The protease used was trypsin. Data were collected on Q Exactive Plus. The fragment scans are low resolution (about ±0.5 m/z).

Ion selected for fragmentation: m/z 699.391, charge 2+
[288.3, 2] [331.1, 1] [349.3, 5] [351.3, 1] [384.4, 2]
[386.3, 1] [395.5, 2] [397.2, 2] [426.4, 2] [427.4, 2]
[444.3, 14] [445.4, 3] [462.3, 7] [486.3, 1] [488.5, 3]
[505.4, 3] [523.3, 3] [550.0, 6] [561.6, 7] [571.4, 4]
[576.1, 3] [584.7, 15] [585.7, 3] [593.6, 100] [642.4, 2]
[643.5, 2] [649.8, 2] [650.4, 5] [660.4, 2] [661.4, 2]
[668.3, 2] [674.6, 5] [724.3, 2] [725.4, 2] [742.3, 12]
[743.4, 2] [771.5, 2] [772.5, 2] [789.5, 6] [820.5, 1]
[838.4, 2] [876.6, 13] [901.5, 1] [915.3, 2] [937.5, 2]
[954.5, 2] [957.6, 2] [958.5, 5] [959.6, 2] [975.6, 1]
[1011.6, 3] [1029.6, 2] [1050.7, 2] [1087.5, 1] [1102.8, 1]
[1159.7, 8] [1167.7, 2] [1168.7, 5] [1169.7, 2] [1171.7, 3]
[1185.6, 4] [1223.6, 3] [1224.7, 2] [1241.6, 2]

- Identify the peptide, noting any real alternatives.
  1. VIPIGEETDLRR, probability 99%

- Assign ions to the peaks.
  y3-H2O 426.4
y3 444.3
y3 M+1 445.4
b5-H2O 462.3
y8 2+ 488.5
y10-H2O 2+ 584.7
y10 2+ 593.6
y5 660.4
y6-H2O 771.5
y6 789.5
y8-NH3 958.5
y8-NH3 M+1 959.6
y10-NH3 1168.7
y10-NH3 M+1 1169.7
y10 1185.6
b11 1223.6
b11 M+1 1224.7

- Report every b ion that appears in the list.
  b11.

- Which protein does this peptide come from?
  Putative ABC transporter ATP-binding protein AlbC (albC, P71009), residues 219 to 230.

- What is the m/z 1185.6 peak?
  The annotation at m/z 1185.6 is y10, which stands for the last 10 residues (PIGEETDLRR), charge 1+.